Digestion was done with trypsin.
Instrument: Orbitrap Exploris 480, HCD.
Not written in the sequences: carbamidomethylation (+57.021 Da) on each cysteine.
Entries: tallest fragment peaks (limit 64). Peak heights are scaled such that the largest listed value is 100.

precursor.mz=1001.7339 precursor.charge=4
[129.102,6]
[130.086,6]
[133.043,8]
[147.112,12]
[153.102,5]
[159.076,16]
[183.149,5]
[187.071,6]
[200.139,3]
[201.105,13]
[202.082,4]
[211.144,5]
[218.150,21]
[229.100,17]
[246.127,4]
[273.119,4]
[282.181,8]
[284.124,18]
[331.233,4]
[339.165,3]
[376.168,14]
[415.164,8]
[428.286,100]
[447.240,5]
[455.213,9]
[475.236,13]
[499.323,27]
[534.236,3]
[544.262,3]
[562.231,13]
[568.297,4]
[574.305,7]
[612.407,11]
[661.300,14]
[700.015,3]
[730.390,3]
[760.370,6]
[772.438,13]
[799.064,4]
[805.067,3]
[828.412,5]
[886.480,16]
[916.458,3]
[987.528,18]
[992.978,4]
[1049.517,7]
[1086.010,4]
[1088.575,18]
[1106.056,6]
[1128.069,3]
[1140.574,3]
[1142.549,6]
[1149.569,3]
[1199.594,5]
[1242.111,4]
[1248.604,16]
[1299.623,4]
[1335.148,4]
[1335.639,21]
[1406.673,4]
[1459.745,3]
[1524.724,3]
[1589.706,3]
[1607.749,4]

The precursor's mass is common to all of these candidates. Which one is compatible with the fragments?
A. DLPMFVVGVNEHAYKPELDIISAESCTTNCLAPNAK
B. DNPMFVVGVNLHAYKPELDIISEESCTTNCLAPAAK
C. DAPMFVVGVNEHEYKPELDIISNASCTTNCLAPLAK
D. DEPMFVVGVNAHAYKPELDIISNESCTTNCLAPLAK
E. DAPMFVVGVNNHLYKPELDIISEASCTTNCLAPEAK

Best fit: C
Matched b and y ions per candidate: 2 for A, 3 for B, 25 for C, 13 for D and 9 for E.

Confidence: almost certain
Identified fragments:
y1-18 129.102
y1-17 130.086
imm. C(cam) 133.043
y1 147.112
a2 159.076
PL-28 internal 183.149
b2 187.071
y2-18 200.139
PM-28 internal 201.105
SN internal 202.082
PL internal 211.144
y2 218.150
PM internal 229.100
SNA internal 273.119
LAP internal 282.181
b3 284.124
y3 331.233
PMF internal 376.168
b4 415.164
y4 428.286
PELD internal 455.213
PMFV internal 475.236
y5 499.323
a5 534.236
b5 562.231
PELDI internal 568.297
PMFVV internal 574.305
y6 612.407
b6 661.300
b7 760.370
y7 772.438
y8 886.480
b9 916.458
y9 987.528
b19(2+) 1086.010
y10 1088.575
b20(2+) 1142.549
y11 1248.604
b23(2+) 1299.623
b24(2+) 1335.148
y12 1335.639
y13 1406.673
y15 1607.749